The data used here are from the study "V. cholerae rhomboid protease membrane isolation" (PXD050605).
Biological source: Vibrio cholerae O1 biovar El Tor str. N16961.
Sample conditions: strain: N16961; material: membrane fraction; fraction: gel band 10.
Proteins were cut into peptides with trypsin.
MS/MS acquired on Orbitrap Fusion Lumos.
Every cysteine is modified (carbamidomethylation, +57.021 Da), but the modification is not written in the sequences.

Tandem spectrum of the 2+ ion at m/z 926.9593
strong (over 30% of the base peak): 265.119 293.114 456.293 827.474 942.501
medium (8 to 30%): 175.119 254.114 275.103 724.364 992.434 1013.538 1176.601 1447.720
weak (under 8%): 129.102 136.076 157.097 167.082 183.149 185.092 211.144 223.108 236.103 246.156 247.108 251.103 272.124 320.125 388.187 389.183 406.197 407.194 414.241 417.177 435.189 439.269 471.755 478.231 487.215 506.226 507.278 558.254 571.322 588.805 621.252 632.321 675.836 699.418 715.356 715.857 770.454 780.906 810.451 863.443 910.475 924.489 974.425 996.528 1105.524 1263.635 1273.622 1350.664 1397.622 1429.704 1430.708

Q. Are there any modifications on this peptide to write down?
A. Yes: deamidation on N9.

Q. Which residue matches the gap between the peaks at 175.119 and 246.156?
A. The gap comes to 71.037. The residue that fits is alanine (A), residue mass 71.037.

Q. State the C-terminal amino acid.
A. Arginine, R.

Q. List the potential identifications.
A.
#1 EYLPSSYAN(deam)GAKDPIAR - very high

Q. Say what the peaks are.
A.
456.293  y4
827.474  y8
265.119  a2
293.114  b2
942.501  y9
1447.720  y14
724.364  y14++
1013.538  y10
254.114  int(PSS-H2O)
275.103  b2-H2O
175.119  y1
1176.601  y11
1350.664  y13
621.252  int(PSSYAN(deam))
272.124  int(PSS)
1263.635  y12
571.322  y5
632.321  y12++
185.092  int(PS)
136.076  Imm-Y
675.836  y13++
506.226  int(PSSYA)
780.906  y15++
715.857  y14-NH3++
699.418  y6
715.356  y14-H2O++
157.097  int(PS-CO)
435.189  int(PSSY)
439.269  y4-NH3
406.197  b3
507.278  y10++
770.454  y7
471.755  y9++
1430.708  y14-H2O isotope
924.489  y9-H2O
1429.704  y14-H2O
246.156  y2
388.187  b3-H2O
167.082  int(PS-H2O)
223.108  int(SY-CO)
183.149  int(LP-CO)
211.144  int(LP)
251.103  int(SY)
1397.622  b13
588.805  y11++
810.451  y8-NH3
414.241  y8++

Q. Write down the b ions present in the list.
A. b2, b3 and b13.

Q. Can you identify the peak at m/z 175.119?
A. m/z 175.119 corresponds to y1, i.e. the last residue (R), charge 1+.